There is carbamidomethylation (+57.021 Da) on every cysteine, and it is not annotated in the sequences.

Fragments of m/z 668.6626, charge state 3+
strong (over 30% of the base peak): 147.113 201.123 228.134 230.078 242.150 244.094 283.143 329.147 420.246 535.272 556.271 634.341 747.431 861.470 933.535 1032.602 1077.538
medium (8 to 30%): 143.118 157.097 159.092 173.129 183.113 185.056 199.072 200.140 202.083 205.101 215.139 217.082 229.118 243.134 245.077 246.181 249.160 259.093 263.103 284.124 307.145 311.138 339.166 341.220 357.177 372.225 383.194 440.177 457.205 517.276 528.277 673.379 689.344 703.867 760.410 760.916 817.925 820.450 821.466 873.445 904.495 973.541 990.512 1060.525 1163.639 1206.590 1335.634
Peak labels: 147.113 y1 +K, 246.181 y2 +V, 420.246 y4 +SS, 535.272 y5 +D, 634.341 y6 +V, 747.431 y7 +L, 861.470 y8 +N, 990.512 y9 +E, 1077.538 y10 +S, 1206.590 y11 +E, 1335.634 y12 +E, 230.078 b2 +ND, 329.147 b3 +V, 457.205 b5 +AG, 556.271 b6 +V, 1060.525 y10-NH3, 311.138 b3-H2O, 440.177 b5-NH3, 202.083 a2, 528.277 a6, 157.097 int. GV, 199.072 int. ES-H2O, 200.140 int. NL-CO, 215.139 int. LE-CO, 217.082 int. ES, 228.134 int. NL, 243.134 int. LE, 244.094 int. EN, 259.093 int. EE, 339.166 int. ENL-H2O, 341.220 int. AGVL, 357.177 int. ENL
Peptide call: NDVAGVLEESENLVDSSVK
Certainty: 99%
PTMs: none; Chemical formula: C83H138N22O35; Error: -1.8 ppm; Share of listed intensity explained: 62%; Bond coverage: 15 of 18; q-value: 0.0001; Neutral mass: 2002.966 Da; Stretches of unproven order: N1-D2, A4-G5

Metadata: Peptides were generated by digestion with trypsin. Fragmentation = HCD.